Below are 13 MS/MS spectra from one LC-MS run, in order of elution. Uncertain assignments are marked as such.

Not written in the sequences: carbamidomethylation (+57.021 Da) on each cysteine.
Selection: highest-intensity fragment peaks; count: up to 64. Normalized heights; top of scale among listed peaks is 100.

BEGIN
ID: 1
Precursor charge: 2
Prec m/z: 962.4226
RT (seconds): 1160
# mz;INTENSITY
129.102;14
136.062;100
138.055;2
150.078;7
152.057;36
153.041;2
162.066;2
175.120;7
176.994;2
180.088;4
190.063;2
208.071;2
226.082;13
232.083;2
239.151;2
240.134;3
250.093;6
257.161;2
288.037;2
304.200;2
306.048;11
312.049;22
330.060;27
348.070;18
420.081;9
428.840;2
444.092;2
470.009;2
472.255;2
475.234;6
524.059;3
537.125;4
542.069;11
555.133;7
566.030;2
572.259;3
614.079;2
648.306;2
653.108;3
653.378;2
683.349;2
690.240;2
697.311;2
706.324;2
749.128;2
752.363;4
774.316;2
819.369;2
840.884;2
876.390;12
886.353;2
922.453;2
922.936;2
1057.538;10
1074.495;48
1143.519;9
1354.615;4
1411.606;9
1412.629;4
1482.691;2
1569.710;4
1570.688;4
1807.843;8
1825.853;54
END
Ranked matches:
1. KQSAGPNS[+79.9663]PTGGGGGGGSGGTR, probability 0.90
Modifications: phosphorylation on S8
Precursor mass error: +3.9 ppm
Bonds covered: 8 of 21
From protein: Zinc finger SWIM domain-containing protein 8 (Zswim8, Q3UHH1)
Ion assignments:
y1 175.120
b2-H2O 239.151
b2-NH3 240.134
b2 257.161
b5 472.255
y15-H3PO4++ 572.259
y8 648.306
b7 683.349
y18-H3PO4++ 706.324
b8-H3PO4 752.363
y11 819.369
y12 876.390
y14 1074.495
y15-H3PO4 1143.519
y17-H3PO4 1354.615
y20-H3PO4 1569.710

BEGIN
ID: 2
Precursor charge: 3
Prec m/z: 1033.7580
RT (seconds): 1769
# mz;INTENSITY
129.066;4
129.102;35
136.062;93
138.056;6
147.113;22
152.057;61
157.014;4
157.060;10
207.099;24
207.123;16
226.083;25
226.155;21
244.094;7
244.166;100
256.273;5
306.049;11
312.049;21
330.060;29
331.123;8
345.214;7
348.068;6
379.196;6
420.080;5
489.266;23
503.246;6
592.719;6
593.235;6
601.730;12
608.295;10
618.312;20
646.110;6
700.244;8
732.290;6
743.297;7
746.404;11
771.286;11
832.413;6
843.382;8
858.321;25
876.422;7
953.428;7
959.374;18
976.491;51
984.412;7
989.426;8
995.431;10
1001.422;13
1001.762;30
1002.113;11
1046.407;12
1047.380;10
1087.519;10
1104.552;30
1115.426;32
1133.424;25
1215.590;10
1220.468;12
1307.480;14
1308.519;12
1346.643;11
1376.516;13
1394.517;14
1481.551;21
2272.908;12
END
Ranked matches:
1. [+42.0106]-S[+79.9663]DDDSRASTSSSSSSSSNQQTEKEGSTPK, probability 0.45
2. [+42.0106]-SDDDS[+79.9663]RASTSSSSSSSSNQQTEKEGSTPK, probability 0.45
Too few site-determining ions to place the modification firmly.
From protein: Ubiquitin-conjugating enzyme E2 E1 (Ube2e1, P52482)
Ion assignments, assuming the first:
y1-H2O 129.102
y1 147.113
y2-H2O 226.155
y2 244.166
y3 345.214
y5 489.266
y11-NH3++ 608.295
y6 618.312
y7 746.404
b7-H3PO4 771.286
b8-H3PO4 858.321
b9-H3PO4 959.374
y9 976.491
b10-H3PO4 1046.407
y10-NH3 1087.519
y10 1104.552
b11-H3PO4 1133.424
y11-NH3 1215.590
b12-H3PO4 1220.468
y12 1346.643
b14-H3PO4 1394.517
b15-H3PO4 1481.551

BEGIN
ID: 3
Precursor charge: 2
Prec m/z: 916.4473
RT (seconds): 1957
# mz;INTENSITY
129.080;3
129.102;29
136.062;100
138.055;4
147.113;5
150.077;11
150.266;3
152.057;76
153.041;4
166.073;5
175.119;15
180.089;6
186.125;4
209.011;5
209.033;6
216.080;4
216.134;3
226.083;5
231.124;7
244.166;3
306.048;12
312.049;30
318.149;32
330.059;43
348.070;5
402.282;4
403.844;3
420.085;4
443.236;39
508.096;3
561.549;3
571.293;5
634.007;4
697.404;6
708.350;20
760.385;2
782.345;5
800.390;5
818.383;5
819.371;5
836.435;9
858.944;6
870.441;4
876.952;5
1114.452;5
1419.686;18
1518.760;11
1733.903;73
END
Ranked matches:
1. SKVGST[+79.9663]ENIKHQPGGGR, probability 0.45
2. SKVGS[+79.9663]TENIKHQPGGGR, probability 0.40
Too few site-determining ions to place the modification firmly.
From protein: Microtubule-associated protein 4 (Map4, P27546)
Ion assignments, assuming the first:
y1 175.119
b2 216.134
y5 443.236
y6 571.293
y7 708.350
y15-H3PO4 1518.760

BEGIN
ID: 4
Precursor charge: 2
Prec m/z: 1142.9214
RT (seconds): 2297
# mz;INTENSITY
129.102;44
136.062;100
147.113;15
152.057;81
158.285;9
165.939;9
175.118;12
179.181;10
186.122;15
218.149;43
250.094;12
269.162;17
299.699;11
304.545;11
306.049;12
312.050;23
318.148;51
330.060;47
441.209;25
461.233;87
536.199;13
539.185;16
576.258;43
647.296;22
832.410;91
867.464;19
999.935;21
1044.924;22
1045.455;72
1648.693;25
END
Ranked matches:
1. KGT[+79.9663]GDCS[+79.9663]DEEVDGKADGADAK, probability 0.90
Modifications: phosphorylation on T3 and phosphorylation on S7
Precursor mass error: +1.9 ppm
Bonds covered: 8 of 20
From protein: Myosin-9 (Myh9, Q8VDD5)
Ion assignments:
y1-H2O 129.102
y1 147.113
b2 186.122
y2 218.149
b3-H3PO4 269.162
b5-H3PO4 441.209
y5 461.233
b5 539.185
y6 576.258
y7 647.296
y9 832.410

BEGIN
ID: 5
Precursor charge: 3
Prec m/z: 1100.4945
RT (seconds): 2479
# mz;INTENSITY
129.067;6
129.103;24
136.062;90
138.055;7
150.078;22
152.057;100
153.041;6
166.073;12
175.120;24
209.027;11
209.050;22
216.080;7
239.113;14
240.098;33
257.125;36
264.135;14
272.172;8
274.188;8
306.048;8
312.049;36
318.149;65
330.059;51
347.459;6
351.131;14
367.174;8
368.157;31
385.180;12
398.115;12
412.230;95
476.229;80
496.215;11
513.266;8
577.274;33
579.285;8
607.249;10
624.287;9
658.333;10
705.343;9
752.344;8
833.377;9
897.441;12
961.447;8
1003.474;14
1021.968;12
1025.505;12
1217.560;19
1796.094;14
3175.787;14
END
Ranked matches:
1. S[+79.9663]PSPPQQQQQQQQQQQQQQQQQTPGM[+15.9949]R, probability 0.65
2. SPS[+79.9663]PPQQQQQQQQQQQQQQQQQTPGM[+15.9949]R, probability 0.15
3. S[+79.9663]PSPPQQQQQQQQQQQQQQQQQTP[+15.9949]GMR, probability 0.05
Too few site-determining ions to place the modification firmly.
From protein: Rho GTPase-activating protein 17 (Arhgap17, Q3UIA2)
Ion assignments, assuming the first:
y1 175.120
y4-CH4SO 412.230
y4 476.229
y5 577.274
y6 705.343
y7 833.377
y8 961.447
y9-CH4SO 1025.505
y10 1217.560

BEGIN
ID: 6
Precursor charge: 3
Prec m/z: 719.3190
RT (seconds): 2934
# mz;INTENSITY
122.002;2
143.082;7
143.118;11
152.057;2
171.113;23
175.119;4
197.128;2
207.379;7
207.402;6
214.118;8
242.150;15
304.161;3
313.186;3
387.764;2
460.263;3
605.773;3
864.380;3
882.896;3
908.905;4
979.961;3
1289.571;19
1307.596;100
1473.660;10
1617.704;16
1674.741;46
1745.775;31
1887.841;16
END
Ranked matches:
1. VAAAAGSGPS[+79.9663]PPCSPGHDRER, probability 0.80
2. VAAAAGS[+79.9663]GPSPPCSPGHDRER, probability 0.15
Too few site-determining ions to place the modification firmly.
From protein: Phosphatidylinositol 4-kinase type 2-alpha (Pi4k2a, Q2TBE6)
Ion assignments, assuming the first:
internal AA 143.082
a2 143.118
b2 171.113
y1 175.119
internal AAA 214.118
b3 242.150
y2 304.161
b4 313.186
y3 460.263
y10++ 605.773
y18-H3PO4++ 908.905
y11 1307.596
y13-H3PO4 1473.660
y16-H3PO4 1674.741
y17-H3PO4 1745.775
y19-H3PO4 1887.841

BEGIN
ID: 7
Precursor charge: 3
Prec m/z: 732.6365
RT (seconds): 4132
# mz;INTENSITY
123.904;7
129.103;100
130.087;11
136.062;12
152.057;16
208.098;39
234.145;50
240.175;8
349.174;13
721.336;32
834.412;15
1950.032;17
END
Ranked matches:
1. KTS[+79.9663]FDENDSEELEDKDSK, probability 0.25
2. KTSFDENDS[+79.9663]EELEDKDSK, probability 0.25
3. KT[+79.9663]SFDENDSEELEDKDSK, probability 0.10
Too few site-determining ions to place the modification firmly.
Ion assignments, assuming the first:
y1-H2O 129.103
y1-NH3 130.087
y2 234.145
y3 349.174
y6 721.336
y7 834.412

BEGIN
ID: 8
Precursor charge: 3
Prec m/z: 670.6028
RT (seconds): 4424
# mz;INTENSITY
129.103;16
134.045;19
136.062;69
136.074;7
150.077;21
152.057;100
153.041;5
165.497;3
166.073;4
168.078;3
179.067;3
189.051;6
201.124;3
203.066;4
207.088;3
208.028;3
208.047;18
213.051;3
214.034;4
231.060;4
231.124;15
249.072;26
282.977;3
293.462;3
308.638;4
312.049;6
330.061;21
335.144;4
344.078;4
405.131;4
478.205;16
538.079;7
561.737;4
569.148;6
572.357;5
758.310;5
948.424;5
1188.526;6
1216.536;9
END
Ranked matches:
1. DDKHGSYENAVHS[+79.9663]GALDD, probability 0.50
2. DDKHGSY[+79.9663]ENAVHSGALDD, probability 0.05
Too few site-determining ions to place the modification firmly.
Ion assignments, assuming the first:
y1 134.045
Y immonium 136.074
a2 203.066
b2-H2O 213.051
b2 231.060
y2 249.072
b4-H2O 478.205
a11 1188.526
b11 1216.536

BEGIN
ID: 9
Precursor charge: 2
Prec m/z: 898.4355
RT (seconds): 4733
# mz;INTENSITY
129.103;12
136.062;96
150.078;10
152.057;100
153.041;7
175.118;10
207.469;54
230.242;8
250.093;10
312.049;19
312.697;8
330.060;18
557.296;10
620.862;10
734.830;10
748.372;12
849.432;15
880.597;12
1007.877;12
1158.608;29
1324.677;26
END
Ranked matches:
1. KASSPS[+79.9663]PLTVGTAESQR, probability 0.70
2. KASS[+79.9663]PSPLTVGTAESQR, probability 0.15
Too few site-determining ions to place the modification firmly.
From protein: mRNA-decapping enzyme 1A (Dcp1a, Q91YD3)
Ion assignments, assuming the first:
y1 175.118
y7 748.372
parent-H3PO4++ 849.432
y11 1158.608
y13-H3PO4 1324.677

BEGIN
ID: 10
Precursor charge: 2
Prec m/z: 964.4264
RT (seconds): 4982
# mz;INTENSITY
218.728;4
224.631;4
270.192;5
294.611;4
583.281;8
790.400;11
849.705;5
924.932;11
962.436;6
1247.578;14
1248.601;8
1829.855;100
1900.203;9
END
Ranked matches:
1. LRS[+79.9663]EDGVEGDLGETQSR, probability 0.90
Modifications: phosphorylation on S3
Precursor mass error: +3.2 ppm
Bonds covered: 4 of 16
From protein: AHNAK nucleoprotein (Ahnak, E9Q616)
Ion assignments:
b2 270.192
b5-H3PO4 583.281
y7 790.400
y9 962.436
y12 1247.578

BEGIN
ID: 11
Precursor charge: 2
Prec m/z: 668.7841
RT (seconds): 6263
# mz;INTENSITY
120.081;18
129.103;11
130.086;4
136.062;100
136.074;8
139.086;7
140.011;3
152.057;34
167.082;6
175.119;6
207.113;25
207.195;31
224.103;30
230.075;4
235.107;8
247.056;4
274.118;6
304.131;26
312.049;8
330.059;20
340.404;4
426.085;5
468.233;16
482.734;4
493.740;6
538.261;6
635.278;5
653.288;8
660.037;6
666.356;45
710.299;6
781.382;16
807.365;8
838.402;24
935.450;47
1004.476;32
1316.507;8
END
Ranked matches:
1. SFS[+79.9663]PGDFRTDK, probability 0.99
Modifications: phosphorylation on S3
Precursor mass error: +3.0 ppm
Bonds covered: 5 of 10
From protein: Aftiphilin (Aftph, Q80WT5)
Ion assignments:
F immonium 120.081
y1-H2O 129.103
y1-NH3 130.086
a2 207.113
b2 235.107
b3-H3PO4 304.131
y8++ 468.233
y5 666.356
y6 781.382
y7 838.402
y8 935.450
y9-H3PO4 1004.476

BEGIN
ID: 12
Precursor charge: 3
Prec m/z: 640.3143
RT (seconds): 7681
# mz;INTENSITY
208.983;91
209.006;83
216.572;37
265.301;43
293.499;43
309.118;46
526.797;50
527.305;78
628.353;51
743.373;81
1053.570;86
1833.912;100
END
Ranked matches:
1. ETNLES[+79.9663]LPLVDTHSKR, probability 0.65
2. ET[+79.9663]NLESLPLVDTHSKR, probability 0.25
Too few site-determining ions to place the modification firmly.
From protein: Vimentin (Vim, P20152)
Ion assignments, assuming the first:
y9++ 526.797
y4 527.305
y5 628.353
y6 743.373

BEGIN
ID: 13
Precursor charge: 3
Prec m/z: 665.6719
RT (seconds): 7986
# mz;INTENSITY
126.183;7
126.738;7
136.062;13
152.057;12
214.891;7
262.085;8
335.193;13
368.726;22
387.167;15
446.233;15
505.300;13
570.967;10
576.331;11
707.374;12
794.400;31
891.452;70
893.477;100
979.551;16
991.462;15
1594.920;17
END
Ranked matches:
1. LSRQPS[+79.9663]IELPSMAVASTK, probability 0.50
2. LS[+79.9663]RQPSIELPSMAVASTK, probability 0.40
Too few site-determining ions to place the modification firmly.
From protein: Lymphocyte-specific protein 1 (Lsp1, P19973)
Ion assignments, assuming the first:
y3 335.193
internal PSMA 387.167
y9++ 446.233
y5 505.300
y6 576.331
y7 707.374
y8 794.400
y9 891.452
b8-H3PO4 893.477
b8 991.462

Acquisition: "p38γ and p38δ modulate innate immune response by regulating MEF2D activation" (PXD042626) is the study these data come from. The sample was obtained from Mus musculus. The study asks which substrates the alternative p38 kinases p38γ and p38δ phosphorylate in LPS-stimulated macrophages, using mice expressing kinase-inactive p38γ and lacking p38δ (KIKO), double knockout mice and wild type. Peritoneal macrophages, unstimulated or LPS-stimulated, were compared by phosphoproteomics in triplicate. Digested with trypsin. Recorded on Q Exactive HF.